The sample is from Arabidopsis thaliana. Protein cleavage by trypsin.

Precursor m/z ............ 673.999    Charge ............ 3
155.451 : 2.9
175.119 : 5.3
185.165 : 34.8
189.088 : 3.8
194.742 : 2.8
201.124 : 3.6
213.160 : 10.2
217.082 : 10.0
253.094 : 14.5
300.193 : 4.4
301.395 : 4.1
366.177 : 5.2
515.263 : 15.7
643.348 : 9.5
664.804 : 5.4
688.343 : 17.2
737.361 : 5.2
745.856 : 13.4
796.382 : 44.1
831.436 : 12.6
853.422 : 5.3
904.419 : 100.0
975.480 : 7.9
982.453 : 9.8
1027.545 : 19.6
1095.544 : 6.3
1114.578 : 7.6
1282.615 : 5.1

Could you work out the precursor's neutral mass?
Result 2018.975 Da; calc: (m/z − 1.00728) × 3.

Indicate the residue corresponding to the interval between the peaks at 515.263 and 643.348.
For a gap of 128.085, the match is lysine (K), with residue mass 128.095.

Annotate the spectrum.
y1 at 175.119, a2 at 185.165, ST internal at 189.088, IS internal at 201.124, b2 at 213.160, SE internal at 217.082, b3 at 300.193, y4 at 515.263, y5 at 643.348, y13^2+ at 688.343, y14^2+ at 745.856, y15^2+ at 796.382, y7 at 831.436, y17^2+ at 904.419, y9 at 1027.545, y10 at 1114.578

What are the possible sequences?
VISETDSSSSPVSTKPQDR (high)

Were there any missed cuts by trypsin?
The peptide contains none.

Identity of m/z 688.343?
It is y13^2+ at m/z 688.343: the last 13 residues (SSSSPVSTKPQDR), charge 2+.